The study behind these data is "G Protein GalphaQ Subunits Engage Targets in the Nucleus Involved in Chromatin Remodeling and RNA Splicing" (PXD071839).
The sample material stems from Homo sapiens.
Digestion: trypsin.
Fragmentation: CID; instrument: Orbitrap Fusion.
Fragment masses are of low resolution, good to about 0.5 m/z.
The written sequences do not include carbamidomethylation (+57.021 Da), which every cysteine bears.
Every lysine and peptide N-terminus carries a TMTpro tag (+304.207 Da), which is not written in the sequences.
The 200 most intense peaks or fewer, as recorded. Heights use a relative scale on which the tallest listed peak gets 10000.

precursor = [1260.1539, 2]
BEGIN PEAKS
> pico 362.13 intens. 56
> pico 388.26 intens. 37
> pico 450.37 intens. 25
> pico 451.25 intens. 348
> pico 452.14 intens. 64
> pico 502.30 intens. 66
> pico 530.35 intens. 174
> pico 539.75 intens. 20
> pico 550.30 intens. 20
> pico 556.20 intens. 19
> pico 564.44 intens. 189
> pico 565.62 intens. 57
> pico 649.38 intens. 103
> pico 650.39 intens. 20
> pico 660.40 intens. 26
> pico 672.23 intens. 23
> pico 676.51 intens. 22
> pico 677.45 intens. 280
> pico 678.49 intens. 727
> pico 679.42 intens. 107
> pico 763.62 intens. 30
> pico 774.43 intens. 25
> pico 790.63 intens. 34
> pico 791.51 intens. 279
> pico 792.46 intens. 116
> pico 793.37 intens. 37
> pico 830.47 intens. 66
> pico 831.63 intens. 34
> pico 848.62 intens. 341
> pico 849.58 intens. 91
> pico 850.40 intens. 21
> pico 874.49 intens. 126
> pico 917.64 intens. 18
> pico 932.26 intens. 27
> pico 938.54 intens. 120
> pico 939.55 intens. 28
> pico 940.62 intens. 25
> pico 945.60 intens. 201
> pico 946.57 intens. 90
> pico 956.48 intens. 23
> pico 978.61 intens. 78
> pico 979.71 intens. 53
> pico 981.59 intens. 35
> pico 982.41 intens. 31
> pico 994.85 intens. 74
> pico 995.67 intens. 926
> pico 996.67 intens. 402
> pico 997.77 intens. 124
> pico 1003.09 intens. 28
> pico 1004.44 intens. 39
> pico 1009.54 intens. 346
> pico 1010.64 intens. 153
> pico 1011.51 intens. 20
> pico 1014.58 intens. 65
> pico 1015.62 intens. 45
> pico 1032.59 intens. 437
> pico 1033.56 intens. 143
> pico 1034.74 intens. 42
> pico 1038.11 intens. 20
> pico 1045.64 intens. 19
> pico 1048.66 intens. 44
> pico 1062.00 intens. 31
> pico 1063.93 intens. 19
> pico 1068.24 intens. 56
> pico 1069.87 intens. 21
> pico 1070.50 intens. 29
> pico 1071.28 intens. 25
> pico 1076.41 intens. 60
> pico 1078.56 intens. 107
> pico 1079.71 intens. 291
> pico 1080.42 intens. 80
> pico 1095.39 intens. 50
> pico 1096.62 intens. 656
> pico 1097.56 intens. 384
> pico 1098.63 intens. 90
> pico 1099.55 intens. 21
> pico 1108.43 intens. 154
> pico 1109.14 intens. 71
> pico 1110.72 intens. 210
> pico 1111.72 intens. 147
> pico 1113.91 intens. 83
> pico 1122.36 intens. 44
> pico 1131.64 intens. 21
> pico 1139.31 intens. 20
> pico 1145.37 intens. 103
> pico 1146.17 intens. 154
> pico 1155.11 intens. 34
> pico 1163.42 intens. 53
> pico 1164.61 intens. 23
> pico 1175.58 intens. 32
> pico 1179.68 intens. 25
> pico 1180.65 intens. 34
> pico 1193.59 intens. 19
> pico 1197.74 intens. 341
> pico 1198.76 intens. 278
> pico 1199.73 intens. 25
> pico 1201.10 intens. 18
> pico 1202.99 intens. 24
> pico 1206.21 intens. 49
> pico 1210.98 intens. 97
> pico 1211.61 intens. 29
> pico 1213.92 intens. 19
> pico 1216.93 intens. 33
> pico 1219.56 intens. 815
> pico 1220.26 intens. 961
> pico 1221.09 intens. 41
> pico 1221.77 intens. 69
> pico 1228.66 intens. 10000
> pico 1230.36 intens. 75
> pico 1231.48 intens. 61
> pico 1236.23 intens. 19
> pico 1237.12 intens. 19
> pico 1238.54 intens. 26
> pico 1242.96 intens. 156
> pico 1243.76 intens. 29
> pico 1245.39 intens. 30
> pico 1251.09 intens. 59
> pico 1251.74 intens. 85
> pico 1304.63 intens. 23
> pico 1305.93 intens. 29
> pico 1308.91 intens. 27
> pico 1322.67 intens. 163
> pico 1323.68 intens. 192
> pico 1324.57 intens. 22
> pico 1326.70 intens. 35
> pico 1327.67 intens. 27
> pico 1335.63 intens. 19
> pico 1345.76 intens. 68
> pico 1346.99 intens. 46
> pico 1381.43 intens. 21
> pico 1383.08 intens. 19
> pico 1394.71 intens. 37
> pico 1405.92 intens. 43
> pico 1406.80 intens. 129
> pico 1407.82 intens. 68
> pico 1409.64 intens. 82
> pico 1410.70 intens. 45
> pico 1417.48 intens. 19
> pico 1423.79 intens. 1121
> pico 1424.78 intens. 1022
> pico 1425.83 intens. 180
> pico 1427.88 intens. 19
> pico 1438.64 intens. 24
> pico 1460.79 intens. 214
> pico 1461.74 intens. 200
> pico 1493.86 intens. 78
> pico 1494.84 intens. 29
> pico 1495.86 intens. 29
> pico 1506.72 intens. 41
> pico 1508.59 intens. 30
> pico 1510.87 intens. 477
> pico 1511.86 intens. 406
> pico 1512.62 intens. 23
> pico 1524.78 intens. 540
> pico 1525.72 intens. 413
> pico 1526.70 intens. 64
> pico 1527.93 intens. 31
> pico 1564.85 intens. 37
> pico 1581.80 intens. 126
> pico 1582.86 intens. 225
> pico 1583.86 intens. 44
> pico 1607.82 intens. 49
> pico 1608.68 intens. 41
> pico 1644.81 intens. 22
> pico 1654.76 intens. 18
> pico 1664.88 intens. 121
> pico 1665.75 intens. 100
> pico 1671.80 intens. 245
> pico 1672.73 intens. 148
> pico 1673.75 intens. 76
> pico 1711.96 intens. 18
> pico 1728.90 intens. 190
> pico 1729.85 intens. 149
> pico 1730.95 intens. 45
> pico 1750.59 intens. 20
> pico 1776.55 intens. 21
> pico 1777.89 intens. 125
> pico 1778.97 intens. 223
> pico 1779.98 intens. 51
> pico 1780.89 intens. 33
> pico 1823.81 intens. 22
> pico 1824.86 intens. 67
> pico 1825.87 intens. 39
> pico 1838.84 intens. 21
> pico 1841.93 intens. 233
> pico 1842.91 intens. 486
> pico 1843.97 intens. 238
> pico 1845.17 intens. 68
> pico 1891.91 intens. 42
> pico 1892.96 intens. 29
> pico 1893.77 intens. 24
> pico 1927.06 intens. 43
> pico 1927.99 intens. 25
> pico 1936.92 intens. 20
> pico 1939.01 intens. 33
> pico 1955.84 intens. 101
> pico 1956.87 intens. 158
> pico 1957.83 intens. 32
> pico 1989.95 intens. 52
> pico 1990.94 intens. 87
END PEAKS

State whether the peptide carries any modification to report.
Yes: oxidation on M6.

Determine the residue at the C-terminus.
Lysine (K)

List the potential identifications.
{"GPAFNM[Oxidation]ASPESDFGINLK": "99%"}

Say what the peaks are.
451.25: y1
452.14: y1 isotope
677.45: b4
678.49: y3
679.42: y3 isotope
848.62: y5
849.58: y5 isotope
995.67: y6
996.67: y6 isotope
1009.54: b7
1010.64: b7 isotope
1096.62: b8
1097.56: b8 isotope
1110.72: y7
1111.72: y7 isotope
1197.74: y8
1198.76: y8 isotope
1423.79: y10
1424.78: y10 isotope
1510.87: y11
1511.86: y11 isotope
1524.78: b12
1525.72: b12 isotope
1671.80: b13
1672.73: b13 isotope
1841.93: b15
1842.91: y14
1843.97: y14 isotope

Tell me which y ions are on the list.
y1, y3, y5, y6, y7, y8, y10, y11 and y14.